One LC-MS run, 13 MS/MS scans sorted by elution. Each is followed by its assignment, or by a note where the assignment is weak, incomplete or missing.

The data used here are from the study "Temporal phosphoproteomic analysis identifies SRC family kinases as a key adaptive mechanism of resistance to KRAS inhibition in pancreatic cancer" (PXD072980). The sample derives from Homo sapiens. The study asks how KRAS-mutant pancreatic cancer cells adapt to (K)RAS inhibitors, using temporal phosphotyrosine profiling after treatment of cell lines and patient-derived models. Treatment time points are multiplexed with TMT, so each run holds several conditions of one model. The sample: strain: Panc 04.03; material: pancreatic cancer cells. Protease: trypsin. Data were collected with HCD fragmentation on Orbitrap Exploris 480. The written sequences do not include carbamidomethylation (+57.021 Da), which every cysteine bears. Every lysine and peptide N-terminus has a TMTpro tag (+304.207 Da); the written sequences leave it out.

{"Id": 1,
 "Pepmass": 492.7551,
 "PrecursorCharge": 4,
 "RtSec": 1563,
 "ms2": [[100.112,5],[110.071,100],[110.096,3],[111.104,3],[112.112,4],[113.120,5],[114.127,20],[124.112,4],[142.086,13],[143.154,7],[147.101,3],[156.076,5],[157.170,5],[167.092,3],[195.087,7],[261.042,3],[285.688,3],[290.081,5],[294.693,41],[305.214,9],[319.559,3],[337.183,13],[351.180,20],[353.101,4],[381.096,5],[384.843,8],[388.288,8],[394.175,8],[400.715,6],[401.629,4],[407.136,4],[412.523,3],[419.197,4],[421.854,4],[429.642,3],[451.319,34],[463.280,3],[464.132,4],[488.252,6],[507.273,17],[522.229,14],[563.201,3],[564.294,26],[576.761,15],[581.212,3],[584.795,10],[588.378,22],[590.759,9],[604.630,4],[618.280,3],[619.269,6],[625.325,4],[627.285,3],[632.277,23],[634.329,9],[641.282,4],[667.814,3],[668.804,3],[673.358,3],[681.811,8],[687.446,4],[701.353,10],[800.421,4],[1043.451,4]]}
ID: SDGHVY(ph)HTVHK
Confidence: high, 99%
Elemental formula: C72[13C]14H133N20[15N]4O26P
Bond coverage: 9 of 10
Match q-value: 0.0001
From protein: Sodium-dependent phosphate transporter 2 (SLC20A2, Q08357)
Neutral mass: 1966.991 Da
Interpreted peaks: 451.319: y1 | 588.378: y2 | 294.693: y2++ | 687.446: y3 | 463.280: y5++ | 584.795: y6++ | 634.329: y7++ | 507.273: b2 | 564.294: b3 | 701.353: b4 | 351.180: b4++ | 800.421: b5 | 400.715: b5++ | 1043.451: b6 | 522.229: b6++ | 590.759: b7++ | 394.175: b7+++ | 641.282: b8++ | 625.325: y7-H2O++ | 632.277: b8-H2O++ | 681.811: b9-H2O++ | 673.358: a4 | 488.252: parent-H2O++++ | 167.092: int GH-CO | 195.087: int GH | 353.101: int Y(ph)H-CO | 381.096: int Y(ph)H | 581.212: int VY(ph)HT | 110.071: H immonium | 305.214: intact tag

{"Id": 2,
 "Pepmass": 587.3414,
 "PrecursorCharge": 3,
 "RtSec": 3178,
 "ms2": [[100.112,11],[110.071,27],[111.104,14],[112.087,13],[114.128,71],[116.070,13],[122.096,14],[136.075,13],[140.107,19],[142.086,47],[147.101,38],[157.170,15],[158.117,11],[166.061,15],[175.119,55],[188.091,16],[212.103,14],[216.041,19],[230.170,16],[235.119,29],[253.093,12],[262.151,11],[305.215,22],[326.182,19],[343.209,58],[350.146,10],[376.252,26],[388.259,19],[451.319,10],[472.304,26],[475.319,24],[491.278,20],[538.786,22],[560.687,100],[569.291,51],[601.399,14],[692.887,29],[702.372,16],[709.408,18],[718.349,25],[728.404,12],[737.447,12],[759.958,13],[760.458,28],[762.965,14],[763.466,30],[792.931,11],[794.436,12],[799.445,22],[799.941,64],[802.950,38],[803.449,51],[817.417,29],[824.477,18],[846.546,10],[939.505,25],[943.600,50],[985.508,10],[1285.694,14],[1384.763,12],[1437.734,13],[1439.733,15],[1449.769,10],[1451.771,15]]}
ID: AVY(ph)VPAKPAR
Confidence: high, 99%
Elemental formula: C66[13C]14H133N16[15N]4O21P
Bond coverage: 8 of 9
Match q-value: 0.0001
From protein: SH3 and multiple ankyrin repeat domains protein 2 (SHANK2, Q9UPX8)
Neutral mass: 1759.002 Da
Interpreted peaks: 175.119: y1 | 343.209: y3 | 388.259: y4++ | 846.546: y5 | 943.600: y6 | 472.304: y6++ | 1285.694: y8 | 1384.763: y9 | 692.887: y9++ | 376.252: b1 | 475.319: b2 | 718.349: b3 | 817.417: b4 | 985.508: b6 | 709.408: b7++ | 326.182: y3-NH3 | 601.399: int PAK | 112.087: R-NH3 immonium | 136.075: Y immonium | 216.041: Y(ph) immonium | 305.215: intact tag

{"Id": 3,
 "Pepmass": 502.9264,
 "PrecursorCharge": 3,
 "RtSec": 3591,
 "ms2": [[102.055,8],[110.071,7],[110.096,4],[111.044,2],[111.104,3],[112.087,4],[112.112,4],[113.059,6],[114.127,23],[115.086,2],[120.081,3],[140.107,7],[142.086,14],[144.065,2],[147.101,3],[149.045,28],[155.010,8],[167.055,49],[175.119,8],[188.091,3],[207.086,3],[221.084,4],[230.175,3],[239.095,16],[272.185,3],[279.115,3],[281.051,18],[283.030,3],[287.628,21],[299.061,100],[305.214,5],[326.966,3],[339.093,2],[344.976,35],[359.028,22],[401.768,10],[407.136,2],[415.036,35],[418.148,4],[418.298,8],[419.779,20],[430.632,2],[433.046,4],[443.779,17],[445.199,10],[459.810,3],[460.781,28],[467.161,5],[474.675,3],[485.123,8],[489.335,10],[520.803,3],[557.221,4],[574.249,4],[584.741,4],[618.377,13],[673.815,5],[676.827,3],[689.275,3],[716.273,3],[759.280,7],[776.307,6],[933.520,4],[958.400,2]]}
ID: LAELSDY(ph)RR
Confidence: fairly high, 90%
Elemental formula: C56[13C]7H105N16[15N]2O22P
Bond coverage: 7 of 8
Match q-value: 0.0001
From protein: RNA-binding protein 14 (RBM14, Q96PK6)
Neutral mass: 1505.757 Da
Interpreted peaks: 175.119: y1 | 574.249: y3 | 287.628: y3++ | 689.275: y4 | 776.307: y5 | 445.199: y6++ | 418.298: b1 | 489.335: b2 | 618.377: b3 | 933.520: b6 | 557.221: y3-NH3 | 279.115: y3-NH3++ | 759.280: y5-NH3 | 102.055: E immonium | 112.087: R-NH3 immonium | 305.214: intact tag

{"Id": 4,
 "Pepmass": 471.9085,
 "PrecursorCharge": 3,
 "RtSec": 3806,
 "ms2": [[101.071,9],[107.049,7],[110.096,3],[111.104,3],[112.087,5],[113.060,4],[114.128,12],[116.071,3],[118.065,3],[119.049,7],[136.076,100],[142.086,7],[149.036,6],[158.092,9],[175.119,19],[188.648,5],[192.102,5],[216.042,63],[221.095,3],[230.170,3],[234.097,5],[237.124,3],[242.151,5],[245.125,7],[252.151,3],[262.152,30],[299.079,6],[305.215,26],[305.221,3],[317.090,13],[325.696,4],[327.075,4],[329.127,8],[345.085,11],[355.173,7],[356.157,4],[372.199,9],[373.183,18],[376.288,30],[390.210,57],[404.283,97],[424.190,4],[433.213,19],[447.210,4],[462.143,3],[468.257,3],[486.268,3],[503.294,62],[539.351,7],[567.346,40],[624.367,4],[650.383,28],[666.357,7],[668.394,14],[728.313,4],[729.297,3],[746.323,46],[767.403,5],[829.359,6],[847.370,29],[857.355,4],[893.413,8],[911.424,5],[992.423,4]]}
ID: VYTY(ph)IQSR
Confidence: high, 99%
Elemental formula: C55[13C]7H98N13[15N]2O20P
Bond coverage: 7 of 7
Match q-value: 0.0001
Neutral mass: 1412.704 Da
Interpreted peaks: 175.119: y1 | 262.152: y2 | 390.210: y3 | 503.294: y4 | 252.151: y4++ | 746.323: y5 | 847.370: y6 | 424.190: y6++ | 404.283: b1 | 567.346: b2 | 668.394: b3 | 911.424: b4 | 158.092: y1-NH3 | 245.125: y2-NH3 | 372.199: y3-H2O | 373.183: y3-NH3 | 486.268: y4-NH3 | 728.313: y5-H2O | 729.297: y5-NH3 | 829.359: y6-H2O | 992.423: y7-H2O | 650.383: b3-H2O | 893.413: b4-H2O | 376.288: a1 | 539.351: a2 | 242.151: int IQ | 317.090: int TY(ph)-CO | 327.075: int TY(ph)-H2O | 345.085: int TY(ph) | 101.071: Q immonium | 112.087: R-NH3 immonium | 136.076: Y immonium | 216.042: Y(ph) immonium | 305.215: intact tag

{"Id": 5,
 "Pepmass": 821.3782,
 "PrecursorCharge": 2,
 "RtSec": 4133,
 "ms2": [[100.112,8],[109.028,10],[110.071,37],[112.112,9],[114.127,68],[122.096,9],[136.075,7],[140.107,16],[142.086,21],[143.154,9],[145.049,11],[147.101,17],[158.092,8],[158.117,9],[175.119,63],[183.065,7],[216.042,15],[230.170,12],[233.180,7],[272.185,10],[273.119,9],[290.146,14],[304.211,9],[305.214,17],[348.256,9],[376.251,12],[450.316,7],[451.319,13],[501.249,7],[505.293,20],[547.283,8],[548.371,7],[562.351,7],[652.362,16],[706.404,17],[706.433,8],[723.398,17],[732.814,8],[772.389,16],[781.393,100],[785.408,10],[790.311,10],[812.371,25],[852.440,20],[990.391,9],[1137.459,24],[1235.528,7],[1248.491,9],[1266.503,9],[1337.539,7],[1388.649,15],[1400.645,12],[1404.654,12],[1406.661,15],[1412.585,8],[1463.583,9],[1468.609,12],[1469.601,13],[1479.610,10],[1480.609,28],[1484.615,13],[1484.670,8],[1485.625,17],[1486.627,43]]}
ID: AEFAEY(ph)ASVDR
Confidence: high, 99%
Elemental formula: C63[13C]7H106N15[15N]2O26P
Bond coverage: 8 of 10
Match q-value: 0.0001
From protein: Phosphoprotein associated with glycosphingolipid-enriched microdomains 1 (PAG1, Q9NWQ8)
Neutral mass: 1640.742 Da
Interpreted peaks: 175.119: y1 | 290.146: y2 | 547.283: y5 | 790.311: y6 | 990.391: y8 | 1137.459: y9 | 1266.503: y10 | 376.251: b1 | 505.293: b2 | 652.362: b3 | 723.398: b4 | 852.440: b5 | 158.092: y1-NH3 | 273.119: y2-NH3 | 1248.491: y10-H2O | 1235.528: b8-H2O | 348.256: a1 | 772.389: parent-H3PO4++ | 812.371: parent-H2O++ | 136.075: Y immonium | 216.042: Y(ph) immonium | 305.214: intact tag

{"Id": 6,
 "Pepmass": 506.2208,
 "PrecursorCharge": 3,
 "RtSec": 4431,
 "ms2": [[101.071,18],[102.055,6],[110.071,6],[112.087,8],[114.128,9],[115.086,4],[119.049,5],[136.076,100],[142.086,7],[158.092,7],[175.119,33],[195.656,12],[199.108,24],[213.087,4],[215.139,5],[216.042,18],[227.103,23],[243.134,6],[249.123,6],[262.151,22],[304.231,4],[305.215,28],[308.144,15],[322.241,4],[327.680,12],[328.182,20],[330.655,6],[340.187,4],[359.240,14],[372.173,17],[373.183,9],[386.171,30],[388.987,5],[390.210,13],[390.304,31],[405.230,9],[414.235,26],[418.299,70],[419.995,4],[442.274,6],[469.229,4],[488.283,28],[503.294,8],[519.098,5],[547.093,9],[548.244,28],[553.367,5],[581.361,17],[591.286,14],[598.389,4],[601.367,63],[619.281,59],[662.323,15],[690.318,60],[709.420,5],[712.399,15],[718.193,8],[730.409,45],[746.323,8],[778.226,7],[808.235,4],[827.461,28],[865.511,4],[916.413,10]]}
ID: IYGPS(ph)DS(ph)ASR
Confidence: low, 60%
Other possibilities: IY(ph)GPSDS(ph)ASR (very low, 15%); IY(ph)GPS(ph)DSASR (very low, 10%)
The peaks do not settle the modification site.
From protein: Plexin domain-containing protein 2 (PLXDC2, Q6UX71)
Neutral mass: 1515.641 Da
Interpreted peaks for the leading candidate: 175.119: y1 | 262.151: y2 | 418.299: b1 | 581.361: b2 | 158.092: y1-NH3 | 390.304: a1 | 553.367: a2 | 112.087: R-NH3 immonium | 136.076: Y immonium | 305.215: intact tag

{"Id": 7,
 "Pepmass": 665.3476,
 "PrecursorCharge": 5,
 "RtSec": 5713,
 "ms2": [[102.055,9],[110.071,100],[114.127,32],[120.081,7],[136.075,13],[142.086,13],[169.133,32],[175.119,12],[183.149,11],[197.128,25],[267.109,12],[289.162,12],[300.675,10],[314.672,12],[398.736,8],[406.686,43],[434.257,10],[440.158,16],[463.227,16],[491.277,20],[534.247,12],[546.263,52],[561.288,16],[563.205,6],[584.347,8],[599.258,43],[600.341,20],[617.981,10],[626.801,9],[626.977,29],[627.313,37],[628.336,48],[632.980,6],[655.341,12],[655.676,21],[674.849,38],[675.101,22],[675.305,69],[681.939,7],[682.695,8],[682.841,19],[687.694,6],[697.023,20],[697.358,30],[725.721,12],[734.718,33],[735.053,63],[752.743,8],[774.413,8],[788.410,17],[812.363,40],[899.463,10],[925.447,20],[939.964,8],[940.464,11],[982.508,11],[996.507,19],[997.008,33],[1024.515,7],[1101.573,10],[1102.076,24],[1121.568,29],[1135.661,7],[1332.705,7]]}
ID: EGHPVY(ph)PQLRPGYIPIPVLHEGAENR
Confidence: fairly high, 90%
Other possibilities: EGHPVYPQLRPGY(ph)IPIPVLHEGAENR (very low, 10%)
The peaks do not settle the modification site.
Elemental formula: C142[13C]7H230N39[15N]2O43P
Bond coverage: 15 of 25
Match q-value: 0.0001
From protein: BAG family molecular chaperone regulator 3 (BAG3, O95817)
Neutral mass: 3321.702 Da
Interpreted peaks for the leading candidate: 175.119: y1 | 289.162: y2 | 546.263: y5 | 675.305: y6 | 812.363: y7 | 406.686: y7++ | 925.447: y8 | 463.227: y8++ | 1024.515: y9 | 1121.568: y10 | 561.288: y10++ | 752.743: y20+++ | 434.257: b1 | 491.277: b2 | 628.336: b3 | 314.672: b3++ | 534.247: b6++ | 939.964: b13++ | 626.977: b13+++ | 996.507: b14++ | 697.023: b15+++ | 1101.573: b16++ | 734.718: b16+++ | 600.341: a3 | 169.133: int PV-CO | 197.128: int PV | 267.109: int HE | 440.158: int PVY(ph) | 102.055: E immonium | 110.071: H immonium | 136.075: Y immonium | 627.313: b13+++ isotope | 697.358: b15+++ isotope | 735.053: b16+++ isotope | 940.464: b13++ isotope | 997.008: b14++ isotope | 1102.076: b16++ isotope

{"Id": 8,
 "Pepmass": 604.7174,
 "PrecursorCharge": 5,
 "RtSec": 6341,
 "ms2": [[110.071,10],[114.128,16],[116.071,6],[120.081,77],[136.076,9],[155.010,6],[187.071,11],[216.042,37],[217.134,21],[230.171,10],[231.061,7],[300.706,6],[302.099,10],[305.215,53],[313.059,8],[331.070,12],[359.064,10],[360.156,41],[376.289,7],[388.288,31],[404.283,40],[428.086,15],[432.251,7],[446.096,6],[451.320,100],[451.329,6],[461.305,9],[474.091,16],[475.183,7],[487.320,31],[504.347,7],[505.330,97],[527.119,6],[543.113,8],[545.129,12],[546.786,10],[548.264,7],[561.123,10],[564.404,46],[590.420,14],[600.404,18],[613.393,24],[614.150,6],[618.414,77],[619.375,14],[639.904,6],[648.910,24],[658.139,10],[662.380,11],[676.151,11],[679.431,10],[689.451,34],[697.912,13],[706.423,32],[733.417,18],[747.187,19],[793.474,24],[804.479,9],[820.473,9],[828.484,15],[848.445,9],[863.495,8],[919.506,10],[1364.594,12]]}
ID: VTIADDY(ph)SDPFDAKNDLK
Confidence: fairly high, 90%
Other possibilities: VTIADDYS(ph)DPFDAKNDLK (very low, 5%)
The peaks do not settle the modification site.
Elemental formula: C113[13C]21H211N24[15N]6O45P
Bond coverage: 14 of 17
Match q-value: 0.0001
From protein: SH2 domain-containing adapter protein B (SHB, Q15464)
Neutral mass: 3018.551 Da
Interpreted peaks for the leading candidate: 451.320: y1 | 564.404: y2 | 679.431: y3 | 793.474: y4 | 613.393: y5++ | 648.910: y6++ | 706.423: y7++ | 828.484: y9++ | 404.283: b1 | 505.330: b2 | 618.414: b3 | 689.451: b4 | 804.479: b5 | 919.506: b6 | 1364.594: b9 | 639.904: y6-H2O++ | 697.912: y7-NH3++ | 487.320: b2-H2O | 600.404: b3-H2O | 376.289: a1 | 590.420: a3 | 187.071: int AD | 231.061: int DD | 302.099: int ADD | 313.059: int Y(ph)S-H2O | 331.070: int Y(ph)S | 359.064: int DY(ph) | 360.156: int DPF | 428.086: int DY(ph)S-H2O | 446.096: int DY(ph)S | 474.091: int DDY(ph) | 475.183: int DPFD | 504.347: int AK | 545.129: int ADDY(ph) | 561.123: int DDY(ph)S | 619.375: int DAK | 662.380: int KND | 733.417: int DAKN | 863.495: int PFDAK | 120.081: F immonium | 136.076: Y immonium | 216.042: Y(ph) immonium | 305.215: intact tag

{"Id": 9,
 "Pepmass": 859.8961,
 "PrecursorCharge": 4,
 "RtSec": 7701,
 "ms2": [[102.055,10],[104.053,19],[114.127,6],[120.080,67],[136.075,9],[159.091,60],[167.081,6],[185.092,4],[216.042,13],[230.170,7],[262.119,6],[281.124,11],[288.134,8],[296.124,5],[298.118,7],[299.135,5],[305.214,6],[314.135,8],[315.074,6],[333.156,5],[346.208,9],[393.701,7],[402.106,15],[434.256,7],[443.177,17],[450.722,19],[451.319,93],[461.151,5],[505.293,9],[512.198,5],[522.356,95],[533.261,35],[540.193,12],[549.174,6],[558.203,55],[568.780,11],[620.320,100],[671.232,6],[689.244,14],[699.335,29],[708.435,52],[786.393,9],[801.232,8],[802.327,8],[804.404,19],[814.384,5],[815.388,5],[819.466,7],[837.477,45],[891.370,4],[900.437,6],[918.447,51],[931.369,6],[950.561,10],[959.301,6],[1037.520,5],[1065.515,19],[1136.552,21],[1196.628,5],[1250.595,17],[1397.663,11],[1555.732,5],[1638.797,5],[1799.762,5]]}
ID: EADPSNFANFSAY(ph)PSEEDMIEWAK
Confidence: medium, 80%
Other possibilities: EADPSNFANFSAYPS(ph)EEDMIEWAK (very low, 10%); EADPSNFANFS(ph)AYPSEEDMIEWAK (very low, 10%)
The peaks do not settle the modification site.
From protein: Epidermal growth factor receptor substrate 15 (EPS15, P42566)
Neutral mass: 3435.555 Da
Interpreted peaks for the leading candidate: 451.319: y1 | 522.356: y2 | 708.435: y3 | 837.477: y4 | 950.561: y5 | 1196.628: y7 | 1638.797: y11 | 434.256: b1 | 505.293: b2 | 620.320: b3 | 804.404: b5 | 918.447: b6 | 1065.515: b7 | 1136.552: b8 | 1250.595: b9 | 1397.663: b10 | 1555.732: b12 | 346.208: y3-NH3++ | 819.466: y4-H2O | 786.393: b5-H2O | 900.437: b6-H2O | 1037.520: a7 | 167.081: int PS-H2O | 185.092: int PS | 262.119: int NF | 281.124: int PSN-H2O | 296.124: int PSE-H2O | 299.135: int PSN | 314.135: int PSE | 315.074: int AY(ph) | 333.156: int NFA | 402.106: int SAY(ph) | 443.177: int PSEE | 461.151: int SEED | 549.174: int FSAY(ph) | 558.203: int PSEED | 689.244: int PSEEDM | 102.055: E immonium | 104.053: M immonium | 120.080: F immonium | 136.075: Y immonium | 159.091: W immonium | 216.042: Y(ph) immonium | 305.214: intact tag

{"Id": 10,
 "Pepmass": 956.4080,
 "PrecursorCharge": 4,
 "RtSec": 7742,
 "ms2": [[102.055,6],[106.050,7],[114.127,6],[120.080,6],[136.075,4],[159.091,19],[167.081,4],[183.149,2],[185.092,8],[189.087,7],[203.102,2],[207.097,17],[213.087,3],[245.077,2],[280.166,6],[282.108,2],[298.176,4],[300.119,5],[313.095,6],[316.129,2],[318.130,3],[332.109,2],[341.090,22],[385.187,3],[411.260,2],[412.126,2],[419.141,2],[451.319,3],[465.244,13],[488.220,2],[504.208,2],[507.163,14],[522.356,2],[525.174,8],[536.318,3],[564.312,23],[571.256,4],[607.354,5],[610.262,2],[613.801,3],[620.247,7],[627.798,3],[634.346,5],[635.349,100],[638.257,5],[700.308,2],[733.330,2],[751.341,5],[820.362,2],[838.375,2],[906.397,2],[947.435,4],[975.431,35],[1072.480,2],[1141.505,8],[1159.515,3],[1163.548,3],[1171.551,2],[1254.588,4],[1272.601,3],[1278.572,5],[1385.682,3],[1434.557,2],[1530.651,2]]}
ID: CVAPY(ph)PSLLSSEDNADDEVDTRPAS(ph)FWETS
Confidence: low, 40%
Other possibilities: CVAPY(ph)PSLLSSEDNADDEVDT(ph)RPASFWETS (very low, 35%); CVAPY(ph)PSLLS(ph)SEDNADDEVDTRPASFWETS (very low, 5%)
The peaks do not settle the modification site.
Neutral mass: 3821.603 Da
Interpreted peaks for the leading candidate: 106.050: y1 | 207.097: y2 | 465.244: b1 | 564.312: b2 | 635.349: b3 | 975.431: b5 | 1072.480: b6 | 1159.515: b7 | 1272.601: b8 | 1385.682: b9 | 189.087: y2-H2O | 318.130: y3-H2O | 504.208: y4-H2O | 906.397: y8-H3PO4 | 1163.548: y10-H3PO4 | 1278.572: y11-H3PO4 | 1141.505: b7-H2O | 1254.588: b8-H2O | 536.318: a2 | 607.354: a3 | 947.435: a5 | 167.081: int PS-H2O | 185.092: int PS | 245.077: int ED | 280.166: int PSL-H2O | 298.176: int PSL | 313.095: int PY(ph)-CO | 316.129: int WE | 332.109: int SED | 341.090: int PY(ph) | 411.260: int PSLL | 412.126: int APY(ph) | 419.141: int SSED | 525.174: int PY(ph)PS | 638.257: int PY(ph)PSL | 751.341: int PY(ph)PSLL | 102.055: E immonium | 120.080: F immonium | 136.075: Y immonium | 159.091: W immonium

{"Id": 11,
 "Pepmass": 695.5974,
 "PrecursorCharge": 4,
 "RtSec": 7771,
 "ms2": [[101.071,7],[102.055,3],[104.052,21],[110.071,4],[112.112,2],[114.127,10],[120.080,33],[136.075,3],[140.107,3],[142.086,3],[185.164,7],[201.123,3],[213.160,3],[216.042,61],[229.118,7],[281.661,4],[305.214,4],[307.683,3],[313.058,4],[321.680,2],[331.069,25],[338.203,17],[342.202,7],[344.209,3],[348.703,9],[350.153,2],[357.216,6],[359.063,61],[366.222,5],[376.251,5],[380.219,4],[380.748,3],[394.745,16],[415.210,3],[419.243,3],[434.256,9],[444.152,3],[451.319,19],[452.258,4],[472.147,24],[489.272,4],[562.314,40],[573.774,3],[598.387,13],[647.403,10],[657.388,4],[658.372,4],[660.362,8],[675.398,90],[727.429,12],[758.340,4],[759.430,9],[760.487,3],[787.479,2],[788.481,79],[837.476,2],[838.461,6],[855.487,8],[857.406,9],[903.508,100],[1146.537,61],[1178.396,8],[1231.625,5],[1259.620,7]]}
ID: ATS(ph)NVFAMFDQSQIQEFK
Confidence: low, 50%
Other possibilities: AT(ph)SNVFAMFDQSQIQEFK (very low, 35%)
The peaks do not settle the modification site.
Neutral mass: 2778.360 Da
Interpreted peaks for the leading candidate: 451.319: y1 | 598.387: y2 | 727.429: y3 | 855.487: y4 | 376.251: b1 | 758.340: b4 | 857.406: b5 | 837.476: y4-H2O | 838.461: y4-NH3 | 419.243: y4-H2O++ | 660.362: b4-H3PO4 | 759.430: b5-H3PO4 | 101.071: Q immonium | 102.055: E immonium | 104.052: M immonium | 120.080: F immonium | 305.214: intact tag

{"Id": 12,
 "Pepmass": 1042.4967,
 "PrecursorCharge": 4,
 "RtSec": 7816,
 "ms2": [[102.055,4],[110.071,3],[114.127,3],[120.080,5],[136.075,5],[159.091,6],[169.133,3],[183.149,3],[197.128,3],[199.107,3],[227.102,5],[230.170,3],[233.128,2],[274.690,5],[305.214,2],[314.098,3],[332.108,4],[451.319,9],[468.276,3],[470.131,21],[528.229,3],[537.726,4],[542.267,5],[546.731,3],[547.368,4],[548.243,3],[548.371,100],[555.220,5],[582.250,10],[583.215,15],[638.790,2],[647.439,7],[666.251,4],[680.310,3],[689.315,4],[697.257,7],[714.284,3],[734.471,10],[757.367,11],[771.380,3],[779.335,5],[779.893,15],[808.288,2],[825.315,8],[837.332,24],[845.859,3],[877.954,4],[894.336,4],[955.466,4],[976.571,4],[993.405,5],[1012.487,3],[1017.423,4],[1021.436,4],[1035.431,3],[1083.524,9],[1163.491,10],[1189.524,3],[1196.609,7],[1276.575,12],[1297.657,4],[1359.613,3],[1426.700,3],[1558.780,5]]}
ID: Y(ph)SSDPTGALTEDSIDDTFLPVPEY(ph)INQSVPK
Confidence: fairly high, 90%
Elemental formula: C167[13C]14H280N36[15N]4O67P2
Bond coverage: 12 of 30
From protein: Epidermal growth factor receptor (EGFR, P00533)
Neutral mass: 4165.958 Da
Interpreted peaks: 451.319: y1 | 548.371: y2 | 274.690: y2++ | 647.439: y3 | 734.471: y4 | 976.571: y6 | 1558.780: y10 | 779.893: y10++ | 877.954: y12++ | 548.243: b1 | 837.332: b4 | 1035.431: b6 | 1163.491: b8 | 1276.575: b9 | 771.380: y10-NH3++ | 1017.423: b6-H2O | 1359.613: b10-H2O | 169.133: int PV-CO | 197.128: int PV | 199.107: int PT | 227.102: int PE | 314.098: int EDS-H2O | 332.108: int EDS | 470.131: int PEY(ph) | 583.215: int PEY(ph)I | 666.251: int PVPEY(ph) | 697.257: int PEY(ph)IN | 779.335: int PVPEY(ph)I | 825.315: int PEY(ph)INQ | 102.055: E immonium | 120.080: F immonium | 136.075: Y immonium | 305.214: intact tag

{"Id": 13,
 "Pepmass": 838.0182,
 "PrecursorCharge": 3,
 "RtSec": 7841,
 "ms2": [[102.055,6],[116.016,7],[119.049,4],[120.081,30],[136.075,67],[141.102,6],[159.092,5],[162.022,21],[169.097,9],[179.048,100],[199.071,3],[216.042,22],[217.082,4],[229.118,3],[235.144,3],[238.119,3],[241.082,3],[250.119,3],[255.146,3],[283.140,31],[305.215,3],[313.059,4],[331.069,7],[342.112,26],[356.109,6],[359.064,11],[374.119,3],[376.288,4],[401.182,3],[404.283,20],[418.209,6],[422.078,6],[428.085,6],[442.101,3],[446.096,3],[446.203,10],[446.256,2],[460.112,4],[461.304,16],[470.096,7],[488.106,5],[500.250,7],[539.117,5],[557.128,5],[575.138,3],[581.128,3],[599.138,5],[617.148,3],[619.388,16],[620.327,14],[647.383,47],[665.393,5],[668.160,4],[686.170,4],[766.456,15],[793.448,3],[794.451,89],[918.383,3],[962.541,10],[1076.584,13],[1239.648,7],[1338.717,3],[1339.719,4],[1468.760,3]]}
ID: VGWFPANYVEEDY(ph)SEYC
Confidence: medium, 65%
Other possibilities: VGWFPANYVEEDYS(ph)EYC (very low, 20%); VGWFPANYVEEDYSEY(ph)C (very low, 15%)
The peaks do not settle the modification site.
From protein: Proto-oncogene vav (VAV1, P15498)
Neutral mass: 2511.033 Da
Interpreted peaks for the leading candidate: 179.048: y1 | 342.112: y2 | 404.283: b1 | 461.304: b2 | 647.383: b3 | 794.451: b4 | 962.541: b6 | 1076.584: b7 | 1239.648: b8 | 1338.717: b9 | 376.288: a1 | 619.388: a3 | 766.456: a4 | 141.102: int PA-CO | 169.097: int PA | 199.071: int SE-H2O | 217.082: int SE | 229.118: int VE | 283.140: int PAN | 313.059: int Y(ph)S-H2O | 331.069: int Y(ph)S | 356.109: int EED-H2O | 359.064: int DY(ph) | 374.119: int EED | 428.085: int DY(ph)S-H2O | 442.101: int Y(ph)SE-H2O | 446.096: int DY(ph)S | 446.203: int PANY | 460.112: int Y(ph)SE | 470.096: int EDY(ph)-H2O | 488.106: int EDY(ph) | 575.138: int EDY(ph)S | 617.148: int EEDY(ph) | 102.055: E immonium | 120.081: F immonium | 136.075: Y immonium | 159.092: W immonium | 216.042: Y(ph) immonium | 305.215: intact tag | 1339.719: b9 isotope